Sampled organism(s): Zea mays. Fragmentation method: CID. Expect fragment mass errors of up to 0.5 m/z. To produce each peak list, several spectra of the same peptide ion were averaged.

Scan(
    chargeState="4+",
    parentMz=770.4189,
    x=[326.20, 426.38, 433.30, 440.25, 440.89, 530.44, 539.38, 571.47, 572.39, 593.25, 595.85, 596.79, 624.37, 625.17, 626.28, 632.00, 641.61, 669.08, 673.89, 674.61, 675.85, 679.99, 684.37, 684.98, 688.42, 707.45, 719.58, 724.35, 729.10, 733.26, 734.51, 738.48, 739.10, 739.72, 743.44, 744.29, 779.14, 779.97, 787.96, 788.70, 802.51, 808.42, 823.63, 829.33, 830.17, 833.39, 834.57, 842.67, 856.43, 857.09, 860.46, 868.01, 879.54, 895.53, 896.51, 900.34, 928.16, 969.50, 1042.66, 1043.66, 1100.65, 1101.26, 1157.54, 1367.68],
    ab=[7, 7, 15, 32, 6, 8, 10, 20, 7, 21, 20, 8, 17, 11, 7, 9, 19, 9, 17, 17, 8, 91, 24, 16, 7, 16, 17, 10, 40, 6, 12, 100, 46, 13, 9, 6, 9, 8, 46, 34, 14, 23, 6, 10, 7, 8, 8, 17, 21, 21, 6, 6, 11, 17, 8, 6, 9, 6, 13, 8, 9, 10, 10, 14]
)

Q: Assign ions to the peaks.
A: y2 = 433.30; y3 = 593.25; y4 = 707.45; y5 = 808.42; y6 = 895.53; y7 = 1042.66; y8 = 1157.54; y10 = 1367.68; y10^2 = 684.37; y12^2 = 802.51; y18^2 = 1100.65; b3 = 879.54; b3^2 = 440.25; b5^2 = 539.38; b6^2 = 595.85; b8^2 = 673.89; b9^2 = 738.48; b10^2 = 787.96; b11^2 = 856.43; b11^3 = 571.47; b13^3 = 641.61; b14^3 = 679.99; b15^3 = 729.10; b10-H2O^2 = 779.14; y6+i = 896.51; y7+i = 1043.66

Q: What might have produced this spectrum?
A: (tmt)-K(tmt)YEPTIGVEVHPLDFSTNC(cam)GK(tmt)
Assignment confidence: 0.99
Runners-up: n/a

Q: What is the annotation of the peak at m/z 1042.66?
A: Identity of m/z 1042.66: y7 - the last 7 residues (FSTNCGK), charge 1+.

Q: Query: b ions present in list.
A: b3, b5, b6, b8, b9, b10, b11, b13, b14 and b15.